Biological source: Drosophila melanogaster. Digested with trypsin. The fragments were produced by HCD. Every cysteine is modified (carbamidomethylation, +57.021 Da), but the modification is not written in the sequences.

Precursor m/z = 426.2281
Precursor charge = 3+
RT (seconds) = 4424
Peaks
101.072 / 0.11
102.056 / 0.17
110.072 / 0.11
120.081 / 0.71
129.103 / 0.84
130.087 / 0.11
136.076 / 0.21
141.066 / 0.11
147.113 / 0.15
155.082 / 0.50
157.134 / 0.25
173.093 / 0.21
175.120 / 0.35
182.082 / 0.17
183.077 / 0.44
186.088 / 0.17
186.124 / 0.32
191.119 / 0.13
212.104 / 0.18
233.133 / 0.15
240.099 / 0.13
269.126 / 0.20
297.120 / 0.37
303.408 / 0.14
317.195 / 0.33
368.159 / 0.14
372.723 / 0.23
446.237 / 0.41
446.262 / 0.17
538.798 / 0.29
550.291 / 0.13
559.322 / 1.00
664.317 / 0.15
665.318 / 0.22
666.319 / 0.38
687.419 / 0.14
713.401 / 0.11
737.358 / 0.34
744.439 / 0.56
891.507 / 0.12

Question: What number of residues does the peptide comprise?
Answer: Peptide length = 13 residues.

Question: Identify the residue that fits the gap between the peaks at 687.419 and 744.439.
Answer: With a residue mass of 57.021, glycine (G) matches the gap of 57.020.

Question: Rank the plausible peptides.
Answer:
1. EAGGAFGKLEAAR [near certain]

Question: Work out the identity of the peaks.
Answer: 559.322 is y5; 120.081 is Imm-F; 744.439 is y7; 183.077 is b2-H2O; 446.237 is y4; 297.120 is b4-H2O; 175.120 is y1; 317.195 is y3; 186.124 is int GK; 538.798 is y11^2; 372.723 is y7^2; 173.093 is a2; 446.262 is y8^2; 186.088 is int AGG; 102.056 is a1; 687.419 is y6; 368.159 is b5-H2O; 240.099 is b3-H2O; 891.507 is y8

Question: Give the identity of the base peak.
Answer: m/z 559.322 represents y5, namely the last 5 residues (LEAAR), charge 1+.

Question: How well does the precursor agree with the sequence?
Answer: From the calculated m/z, 426.2263, an error of +4.2 ppm follows.

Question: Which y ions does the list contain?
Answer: y1, y3, y4, y5, y6, y7, y8 and y11.

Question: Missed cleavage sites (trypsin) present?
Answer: The number of missed sites is 1: after K8.